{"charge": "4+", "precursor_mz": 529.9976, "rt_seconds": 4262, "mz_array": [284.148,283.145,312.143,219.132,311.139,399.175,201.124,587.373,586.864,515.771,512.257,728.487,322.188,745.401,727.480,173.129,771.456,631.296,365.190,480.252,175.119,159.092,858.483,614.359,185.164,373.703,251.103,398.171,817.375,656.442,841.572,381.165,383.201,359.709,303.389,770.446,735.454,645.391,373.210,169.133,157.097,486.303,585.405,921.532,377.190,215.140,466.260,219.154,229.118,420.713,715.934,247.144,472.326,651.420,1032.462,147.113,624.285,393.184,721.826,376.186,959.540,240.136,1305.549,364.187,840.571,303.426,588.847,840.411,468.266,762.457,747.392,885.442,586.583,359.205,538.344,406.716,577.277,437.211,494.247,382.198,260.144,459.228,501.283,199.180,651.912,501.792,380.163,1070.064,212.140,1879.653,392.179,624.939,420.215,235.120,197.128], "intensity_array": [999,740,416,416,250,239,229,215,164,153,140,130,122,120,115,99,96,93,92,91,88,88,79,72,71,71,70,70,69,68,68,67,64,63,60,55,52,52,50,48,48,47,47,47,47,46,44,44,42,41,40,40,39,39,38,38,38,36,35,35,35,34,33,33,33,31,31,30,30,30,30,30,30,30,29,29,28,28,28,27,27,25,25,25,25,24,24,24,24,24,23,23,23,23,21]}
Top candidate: FVIDEAHC[Propionamide]VSQWGHDFR (0.35); alternatively none of these (0.65)
Peaks accounted for: 322.19 [y2]; 631.30 [y5]; 175.12 [y1]; 159.09 [imm(W)]; 817.38 [y6]; 247.14 [b2]; 1032.46 [y8]; 624.29 [y15^3]; 721.83 [y11^2]; 586.58 [y14^3]; 437.21 [y3]

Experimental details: Source species: Homo sapiens. The sample: material: cells; extract: anti-Flag immunoprecipitation. The digestion used trypsin. Instrument = Q Exactive HF; fragmentation = HCD.